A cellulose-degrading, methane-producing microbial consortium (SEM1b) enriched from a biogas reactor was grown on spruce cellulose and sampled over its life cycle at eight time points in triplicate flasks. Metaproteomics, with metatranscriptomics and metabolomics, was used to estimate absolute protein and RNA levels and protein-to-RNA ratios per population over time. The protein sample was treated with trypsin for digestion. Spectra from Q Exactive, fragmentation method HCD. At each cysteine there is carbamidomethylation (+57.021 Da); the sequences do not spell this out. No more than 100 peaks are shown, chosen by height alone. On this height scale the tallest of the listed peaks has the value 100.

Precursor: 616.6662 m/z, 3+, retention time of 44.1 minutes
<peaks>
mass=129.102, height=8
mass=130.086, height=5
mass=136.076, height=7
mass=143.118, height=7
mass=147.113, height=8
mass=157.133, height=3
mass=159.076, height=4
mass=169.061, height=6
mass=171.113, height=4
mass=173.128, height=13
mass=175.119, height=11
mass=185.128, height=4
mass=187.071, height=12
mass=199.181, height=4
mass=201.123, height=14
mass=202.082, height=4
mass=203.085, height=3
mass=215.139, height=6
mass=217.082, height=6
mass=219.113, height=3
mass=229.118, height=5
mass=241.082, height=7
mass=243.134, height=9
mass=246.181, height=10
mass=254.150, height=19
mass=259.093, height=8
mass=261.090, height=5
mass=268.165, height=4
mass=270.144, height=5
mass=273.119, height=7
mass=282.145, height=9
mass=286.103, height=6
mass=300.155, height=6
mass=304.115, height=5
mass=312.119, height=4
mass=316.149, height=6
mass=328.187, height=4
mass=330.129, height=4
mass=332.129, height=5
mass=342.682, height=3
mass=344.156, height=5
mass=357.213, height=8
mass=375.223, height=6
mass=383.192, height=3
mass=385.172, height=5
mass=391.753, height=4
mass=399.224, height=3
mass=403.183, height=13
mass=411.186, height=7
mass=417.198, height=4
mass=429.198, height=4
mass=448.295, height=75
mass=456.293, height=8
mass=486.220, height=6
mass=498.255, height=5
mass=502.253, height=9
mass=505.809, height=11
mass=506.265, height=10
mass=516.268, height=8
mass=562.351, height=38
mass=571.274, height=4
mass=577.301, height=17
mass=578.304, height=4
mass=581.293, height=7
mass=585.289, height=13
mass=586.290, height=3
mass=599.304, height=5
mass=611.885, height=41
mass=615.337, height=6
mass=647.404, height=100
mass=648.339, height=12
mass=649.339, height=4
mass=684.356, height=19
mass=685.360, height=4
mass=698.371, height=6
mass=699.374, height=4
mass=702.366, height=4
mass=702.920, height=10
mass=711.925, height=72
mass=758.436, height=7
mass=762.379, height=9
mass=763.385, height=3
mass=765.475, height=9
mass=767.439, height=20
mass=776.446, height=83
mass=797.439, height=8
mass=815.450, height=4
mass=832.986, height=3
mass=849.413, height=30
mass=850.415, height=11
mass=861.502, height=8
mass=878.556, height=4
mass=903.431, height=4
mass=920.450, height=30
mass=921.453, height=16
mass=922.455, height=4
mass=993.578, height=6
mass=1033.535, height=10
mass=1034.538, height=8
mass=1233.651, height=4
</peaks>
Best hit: ISSEVVSIIASNAAMEVK
Posterior probability: 99%
Other contenders: none close
Calculated monoisotopic mass: 1846.9710 Da
Precursor error: +3.1 ppm
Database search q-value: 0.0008
Protein match: Alkaline-shock protein (Cst_c07880, L7VM21)
Position in protein: 30-47
Organism: Thermoclostridium stercorarium
Neutral mass: 1846.977 Da
Residues whose order the peaks leave open: I1-S2, S3-E4
Fragment matches: 147.113 y1, 246.181 y2, 375.223 y3, 506.265 y4, 577.301 y5, 648.339 y6, 762.379 y7, 849.413 y8, 920.450 y9, 1033.535 y10, 1233.651 y12, 201.123 b2, 417.198 b4, 516.268 b5, 702.366 b7, 815.450 b8, 129.102 y1-H2O, 130.086 y1-NH3, 357.213 y3-H2O, 903.431 y9-NH3, 270.144 b3-H2O, 498.255 b5-H2O, 684.356 b7-H2O, 797.439 b8-H2O, 173.128 a2, 273.119 internal ASN, 286.103 internal SSE-H2O, 304.115 internal SSE, 316.149 internal SEV, 328.187 internal EVV, 332.129 internal AME, 344.156 internal ASNA, 403.183 internal SSEV, 578.304 y5 M+1, 649.339 y6 M+1, 685.360 b7-H2O M+1, 763.385 y7 M+1, 850.415 y8 M+1, 921.453 y9 M+1, 922.455 y9 M+2, 1034.538 y10 M+1